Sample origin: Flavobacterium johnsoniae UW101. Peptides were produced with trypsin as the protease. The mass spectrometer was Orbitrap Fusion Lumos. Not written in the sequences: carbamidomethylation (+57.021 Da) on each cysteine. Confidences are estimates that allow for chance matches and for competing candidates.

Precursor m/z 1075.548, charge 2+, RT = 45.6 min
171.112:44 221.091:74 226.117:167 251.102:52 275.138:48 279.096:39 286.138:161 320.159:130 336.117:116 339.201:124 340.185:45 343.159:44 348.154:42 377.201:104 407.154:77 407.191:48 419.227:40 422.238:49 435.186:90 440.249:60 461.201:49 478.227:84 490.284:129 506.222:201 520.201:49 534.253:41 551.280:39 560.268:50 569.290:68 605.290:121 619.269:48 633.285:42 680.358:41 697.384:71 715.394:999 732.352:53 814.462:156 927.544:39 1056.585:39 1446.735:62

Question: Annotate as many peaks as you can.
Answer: 377.201 y(3) +TEK; 490.284 y(4) +L; 715.394 y(6) +PQ; 814.462 y(7) +V; 927.544 y(8) +I; 1056.585 y(9) +E; 1446.735 y(13); 171.112 b(2) +VA; 286.138 b(3) +D; 506.222 b(5) +YG; 605.290 b(6) +V; 697.384 y(6)-18; 478.227 a(5); 221.091 int(YG); 226.117 int(PQ); 251.102 int(DY-28); 279.096 int(DY); 320.159 int(YGV); 336.117 int(DYG); 339.201 int(PQL); 343.159 int(VGDA); 348.154 int(AFE); 407.154 int(ADYG); 419.227 int(YGVV); 435.186 int(DYGV); 440.249 int(PQLT); 569.290 int(PQLTE)

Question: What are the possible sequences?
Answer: VADYGVVGDAFEIVPQLTEK
Estimated confidence: very strong
Competing matches: none found

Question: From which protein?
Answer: Electron transfer flavoprotein, alpha subunit (Fjoh_1473, A5FJW0), residues 294 to 313.

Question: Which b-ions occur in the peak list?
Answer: b2, b3, b5 and b6.

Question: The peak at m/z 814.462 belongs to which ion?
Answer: m/z 814.462 is y(7): the last 7 residues (VPQLTEK), charge 1+.